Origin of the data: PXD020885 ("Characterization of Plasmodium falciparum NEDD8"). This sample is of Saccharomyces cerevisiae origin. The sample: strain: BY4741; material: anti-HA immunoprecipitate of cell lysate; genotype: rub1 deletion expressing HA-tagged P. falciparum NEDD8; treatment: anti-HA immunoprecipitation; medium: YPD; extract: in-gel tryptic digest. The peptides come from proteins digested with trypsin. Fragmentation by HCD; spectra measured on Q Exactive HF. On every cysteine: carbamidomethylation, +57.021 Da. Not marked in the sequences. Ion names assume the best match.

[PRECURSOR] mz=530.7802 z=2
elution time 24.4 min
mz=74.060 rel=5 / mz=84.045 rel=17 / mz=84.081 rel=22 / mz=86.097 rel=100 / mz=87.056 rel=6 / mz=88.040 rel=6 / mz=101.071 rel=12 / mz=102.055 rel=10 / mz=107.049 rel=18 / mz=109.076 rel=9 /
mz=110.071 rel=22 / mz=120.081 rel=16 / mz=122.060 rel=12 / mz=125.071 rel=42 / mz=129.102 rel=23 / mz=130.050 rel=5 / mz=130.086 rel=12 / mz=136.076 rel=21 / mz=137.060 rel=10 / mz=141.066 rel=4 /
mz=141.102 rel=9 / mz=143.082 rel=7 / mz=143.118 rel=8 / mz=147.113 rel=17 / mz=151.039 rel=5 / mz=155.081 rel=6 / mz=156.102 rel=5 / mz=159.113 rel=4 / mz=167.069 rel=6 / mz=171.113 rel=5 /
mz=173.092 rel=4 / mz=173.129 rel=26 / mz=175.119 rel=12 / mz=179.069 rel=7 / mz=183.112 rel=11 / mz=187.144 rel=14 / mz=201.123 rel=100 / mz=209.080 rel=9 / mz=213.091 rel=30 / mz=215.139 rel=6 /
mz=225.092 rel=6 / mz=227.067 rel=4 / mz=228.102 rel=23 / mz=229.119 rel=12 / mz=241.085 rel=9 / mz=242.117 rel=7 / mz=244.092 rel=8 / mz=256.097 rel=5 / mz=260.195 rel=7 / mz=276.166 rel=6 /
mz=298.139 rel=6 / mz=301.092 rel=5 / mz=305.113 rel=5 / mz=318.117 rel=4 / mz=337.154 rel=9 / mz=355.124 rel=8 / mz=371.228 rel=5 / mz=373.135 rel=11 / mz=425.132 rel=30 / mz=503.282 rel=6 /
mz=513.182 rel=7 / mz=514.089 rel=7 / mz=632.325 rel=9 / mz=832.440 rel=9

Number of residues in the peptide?
Residues: 9.

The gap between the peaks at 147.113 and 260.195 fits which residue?
gap=113.082; residue=leucine or isoleucine (L/I); residue mass=113.084

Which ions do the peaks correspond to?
[(147.113, "y1"), (260.195, "y2"), (503.282, "y4"), (632.325, "y5"), (832.440, "y7"), (229.119, "b2"), (129.102, "y1-H2O"), (130.086, "y1-NH3"), (371.228, "y3-NH3"), (298.139, "b3-H2O"), (88.040, "a1"), (201.123, "a2"), (355.124, "internal EDQ-H2O"), (373.135, "internal EDQ"), (84.045, "Imm-E-H2O"), (84.081, "Imm-K-NH3"), (86.097, "Imm-L/I"), (101.071, "Imm-Q"), (102.055, "Imm-E")]

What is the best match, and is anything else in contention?
DLSIEDQIK, 99%

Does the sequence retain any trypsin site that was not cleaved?
None were missed.

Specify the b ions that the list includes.
b2.

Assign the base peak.
The peak at m/z 86.097 comes from Imm-L/I, that is, the immonium ion of leucine or isoleucine.